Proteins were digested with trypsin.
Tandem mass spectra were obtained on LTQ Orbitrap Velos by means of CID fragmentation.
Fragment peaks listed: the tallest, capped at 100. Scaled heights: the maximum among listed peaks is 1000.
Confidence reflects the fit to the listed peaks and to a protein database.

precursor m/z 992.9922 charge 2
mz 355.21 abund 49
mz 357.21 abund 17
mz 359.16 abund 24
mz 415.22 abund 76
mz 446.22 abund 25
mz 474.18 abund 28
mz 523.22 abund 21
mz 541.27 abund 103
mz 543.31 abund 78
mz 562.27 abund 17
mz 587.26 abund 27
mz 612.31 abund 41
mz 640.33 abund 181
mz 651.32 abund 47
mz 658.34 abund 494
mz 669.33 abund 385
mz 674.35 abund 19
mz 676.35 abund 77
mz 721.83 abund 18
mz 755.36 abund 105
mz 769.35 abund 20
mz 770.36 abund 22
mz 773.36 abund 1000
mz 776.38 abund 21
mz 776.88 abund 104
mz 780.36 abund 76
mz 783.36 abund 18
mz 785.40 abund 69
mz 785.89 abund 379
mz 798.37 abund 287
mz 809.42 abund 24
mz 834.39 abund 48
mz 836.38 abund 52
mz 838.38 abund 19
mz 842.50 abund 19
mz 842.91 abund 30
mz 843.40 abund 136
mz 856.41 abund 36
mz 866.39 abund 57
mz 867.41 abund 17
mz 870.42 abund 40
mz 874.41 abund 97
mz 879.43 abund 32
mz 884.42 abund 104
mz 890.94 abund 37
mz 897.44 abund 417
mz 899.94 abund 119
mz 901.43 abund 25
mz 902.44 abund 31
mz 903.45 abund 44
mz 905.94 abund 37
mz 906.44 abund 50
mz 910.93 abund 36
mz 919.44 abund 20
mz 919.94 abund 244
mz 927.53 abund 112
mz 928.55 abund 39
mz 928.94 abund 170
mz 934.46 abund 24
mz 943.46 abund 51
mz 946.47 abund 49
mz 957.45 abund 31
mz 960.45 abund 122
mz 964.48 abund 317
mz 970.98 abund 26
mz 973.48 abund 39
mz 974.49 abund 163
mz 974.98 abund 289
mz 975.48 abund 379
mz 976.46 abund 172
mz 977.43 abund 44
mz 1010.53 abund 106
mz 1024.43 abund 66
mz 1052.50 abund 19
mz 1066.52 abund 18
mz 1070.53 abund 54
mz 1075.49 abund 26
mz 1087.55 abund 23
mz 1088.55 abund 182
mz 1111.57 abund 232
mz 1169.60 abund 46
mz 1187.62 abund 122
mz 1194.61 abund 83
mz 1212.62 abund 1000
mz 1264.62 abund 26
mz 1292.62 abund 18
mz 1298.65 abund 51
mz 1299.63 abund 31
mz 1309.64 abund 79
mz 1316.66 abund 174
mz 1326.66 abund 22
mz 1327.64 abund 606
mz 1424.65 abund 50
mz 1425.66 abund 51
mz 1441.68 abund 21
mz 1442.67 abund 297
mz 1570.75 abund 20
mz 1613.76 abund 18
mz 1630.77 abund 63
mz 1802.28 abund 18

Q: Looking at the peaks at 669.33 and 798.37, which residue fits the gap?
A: The peaks are 129.04 apart, matching glutamate (E) with residue mass 129.04.

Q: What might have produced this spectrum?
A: VSIDKDN(deam)TTIVEGAGEHAK
ID confidence: high, 99%

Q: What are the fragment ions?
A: 355.21 -> y3, 357.21 -> int. IDK, 359.16 -> int. DKD, 415.22 -> b4, 474.18 -> int. DKDN(deam), 541.27 -> y5, 543.31 -> b5, 612.31 -> y6, 640.33 -> b6-H2O, 651.32 -> y7-H2O, 658.34 -> b6, 669.33 -> y7, 755.36 -> b7-H2O, 773.36 -> b7, 776.88 -> y15-H2O 2+, 780.36 -> y8-H2O, 785.89 -> y15 2+, 798.37 -> y8, 834.39 -> y16-H2O 2+, 843.40 -> y16 2+, 856.41 -> b8-H2O, 874.41 -> b8, 879.43 -> y9-H2O, 884.42 -> b17 2+, 890.94 -> y17-H2O 2+, 897.44 -> y9, 899.94 -> y17 2+, 910.93 -> b18-H2O 2+, 919.94 -> b18 2+, 934.46 -> y18-H2O 2+, 943.46 -> y18 2+, 957.45 -> b9-H2O, 1010.53 -> y10, 1070.53 -> b10-H2O, 1088.55 -> b10, 1111.57 -> y11, 1169.60 -> b11-H2O, 1187.62 -> b11, 1194.61 -> y12-H2O, 1212.62 -> y12, 1298.65 -> b12-H2O, 1299.63 -> b12-NH3, 1309.64 -> y13-H2O, 1316.66 -> b12, 1327.64 -> y13, 1424.65 -> y14-H2O, 1425.66 -> y14-NH3, 1442.67 -> y14, 1613.76 -> b16-NH3, 1630.77 -> b16

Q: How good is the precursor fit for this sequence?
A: The deviation from the calculated m/z of 992.9947 is -2.6 ppm.

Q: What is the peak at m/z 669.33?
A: Assignment for m/z 669.33: y7, i.e. the last 7 residues (GAGEHAK), charge 1+.

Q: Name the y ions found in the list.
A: y3, y5, y6, y7, y8, y9, y10, y11, y12, y13, y14, y15, y16, y17 and y18.